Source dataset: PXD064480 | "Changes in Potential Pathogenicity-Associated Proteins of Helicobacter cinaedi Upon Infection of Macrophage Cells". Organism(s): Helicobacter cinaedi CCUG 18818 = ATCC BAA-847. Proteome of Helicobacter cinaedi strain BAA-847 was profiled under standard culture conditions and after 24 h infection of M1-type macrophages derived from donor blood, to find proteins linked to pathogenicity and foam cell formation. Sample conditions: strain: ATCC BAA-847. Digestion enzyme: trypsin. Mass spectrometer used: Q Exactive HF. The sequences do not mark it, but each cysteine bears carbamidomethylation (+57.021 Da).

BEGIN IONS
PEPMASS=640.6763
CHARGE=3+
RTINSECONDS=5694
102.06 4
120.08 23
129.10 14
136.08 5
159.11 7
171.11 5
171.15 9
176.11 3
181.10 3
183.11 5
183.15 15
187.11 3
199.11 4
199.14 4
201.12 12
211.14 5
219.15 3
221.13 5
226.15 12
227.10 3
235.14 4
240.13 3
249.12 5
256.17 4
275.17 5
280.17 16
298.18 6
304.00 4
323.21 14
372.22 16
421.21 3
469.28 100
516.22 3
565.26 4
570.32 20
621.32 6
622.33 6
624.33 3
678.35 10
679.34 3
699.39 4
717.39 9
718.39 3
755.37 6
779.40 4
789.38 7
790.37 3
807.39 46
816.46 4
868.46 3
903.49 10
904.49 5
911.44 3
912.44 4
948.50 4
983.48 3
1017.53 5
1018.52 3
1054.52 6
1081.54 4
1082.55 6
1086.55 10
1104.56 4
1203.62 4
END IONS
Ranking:
1. KYEGSLEPISVFTPPKGA | 0.99
Modified residues: none
Calculated mass: 1919.0040 Da
Mass error: +1.6 ppm
Intensity explained: 77%
Source protein: Biotin sulfoxide reductase (bisC, A0AAI8MPH3)
Taxon: Helicobacter cinaedi
Neutral mass: 1919.007 Da
Stretches of unproven order: K1-E3, G4-S5, P8-I9, K16-A18
Peak identities:
y3+	275.17
y4+	372.22
y5+	469.28
y5++	235.14
y6+	570.32
y7+	717.39
y8+	816.46
y9+	903.49
b3+	421.21
b5+	565.26
b6+	678.35
b7+	807.39
b9+	1017.53
b10+	1104.56
b11+	1203.62
y7-H2O+	699.39
b7-H2O+	789.38
b10-H2O+	1086.55
internal SV-CO	159.11
internal TP-CO	171.11
internal TP-H2O	181.10
internal SL-H2O	183.11
internal PI-CO	183.15
internal SV	187.11
internal TP	199.11
internal SL	201.12
internal PI	211.14
internal FT-CO	221.13
internal PK	226.15
internal EP	227.10
internal FT	249.12
internal PIS-H2O	280.17
internal PIS	298.18
internal PPK	323.21
immonium E	102.06
immonium F	120.08
immonium Y	136.08